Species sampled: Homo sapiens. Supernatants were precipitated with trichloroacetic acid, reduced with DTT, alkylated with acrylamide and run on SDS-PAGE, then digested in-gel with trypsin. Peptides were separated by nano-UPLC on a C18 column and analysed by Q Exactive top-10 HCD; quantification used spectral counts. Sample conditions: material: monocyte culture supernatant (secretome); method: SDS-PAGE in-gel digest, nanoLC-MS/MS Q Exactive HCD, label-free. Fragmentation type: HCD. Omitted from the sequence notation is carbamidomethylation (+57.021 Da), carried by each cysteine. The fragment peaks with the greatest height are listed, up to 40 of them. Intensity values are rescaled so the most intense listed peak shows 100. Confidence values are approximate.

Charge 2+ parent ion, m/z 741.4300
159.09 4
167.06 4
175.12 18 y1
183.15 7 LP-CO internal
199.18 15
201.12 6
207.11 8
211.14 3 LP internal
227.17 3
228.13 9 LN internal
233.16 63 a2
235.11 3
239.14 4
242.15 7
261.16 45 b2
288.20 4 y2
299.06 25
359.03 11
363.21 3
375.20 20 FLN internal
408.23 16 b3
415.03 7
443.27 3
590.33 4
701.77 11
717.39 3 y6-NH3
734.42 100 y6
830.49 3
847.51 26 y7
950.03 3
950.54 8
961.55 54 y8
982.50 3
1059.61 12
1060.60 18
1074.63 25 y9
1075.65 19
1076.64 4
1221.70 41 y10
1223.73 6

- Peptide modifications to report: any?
  No, there is none to report.

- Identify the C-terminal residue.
  The residue is arginine (R).

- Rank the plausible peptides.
  1) FIFLNLPYSVIR	99%

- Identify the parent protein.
  CD109 antigen (CD109, Q6YHK3), residues 749 to 760.

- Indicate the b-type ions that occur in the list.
  b2 and b3.

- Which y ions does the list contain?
  y1, y2, y6, y7, y8, y9 and y10.